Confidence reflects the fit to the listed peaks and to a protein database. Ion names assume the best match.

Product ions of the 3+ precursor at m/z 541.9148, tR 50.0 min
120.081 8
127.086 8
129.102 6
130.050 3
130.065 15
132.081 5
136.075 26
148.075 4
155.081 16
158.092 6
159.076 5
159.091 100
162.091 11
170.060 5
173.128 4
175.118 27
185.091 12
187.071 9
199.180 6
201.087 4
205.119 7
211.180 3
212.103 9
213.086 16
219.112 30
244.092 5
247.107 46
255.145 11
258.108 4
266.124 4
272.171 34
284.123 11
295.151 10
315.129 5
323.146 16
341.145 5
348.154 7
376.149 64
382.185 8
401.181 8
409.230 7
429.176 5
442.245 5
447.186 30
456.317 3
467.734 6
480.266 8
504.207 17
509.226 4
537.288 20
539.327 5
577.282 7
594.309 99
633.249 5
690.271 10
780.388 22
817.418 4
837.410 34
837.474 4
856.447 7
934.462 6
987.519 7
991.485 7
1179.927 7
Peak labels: y1 at 175.118, y2 at 272.171, y3 at 409.230, y3 2+ at 205.119, y4 at 480.266, y5 at 537.288, y6 at 594.309, y7 at 780.388, y8 at 837.410, y9 at 934.462, y9 2+ at 467.734, y10 at 991.485, b2 at 247.107, b3 at 376.149, b4 at 447.186, b5 at 504.207, b6 at 633.249, b7 at 690.271, y1-NH3 at 158.092, y2-NH3 at 255.145, y6-NH3 at 577.282, y7-NH3 2+ at 382.185, b4-H2O at 429.176, a1 at 162.091, a2 at 219.112, a3 at 348.154, GP-CO internal at 127.086, GP internal at 155.081, GE-CO internal at 159.076, GE internal at 187.071, EA internal at 201.087, GPG internal at 212.103, GEG internal at 244.092, GEA internal at 258.108, GAH internal at 266.124, EGP internal at 284.123, GEAG internal at 315.129, GGAH internal at 323.146, GEGP internal at 341.145, imm. Y at 136.075, imm. W at 159.091
Peptide: (+26.02)-YGEAGEGPGWGGAHPR
Chance of being right: 90%
Mods: an acetaldehyde adduct on the N-terminus; Calculated monoisotopic mass: 1622.7226 Da; Error: -0.0 ppm; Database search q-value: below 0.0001; Protein match: Valine--tRNA ligase (VARS1, P26640); Protein positions: 24-39; Organism: Homo sapiens; Measured neutral mass: 1622.723 Da

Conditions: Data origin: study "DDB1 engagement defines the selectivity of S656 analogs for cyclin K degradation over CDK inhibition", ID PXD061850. Species: Homo sapiens. Sample details: strain: OCI-AML5; material: cells. The digesting enzyme was trypsin. Setup: Q Exactive HF, HCD.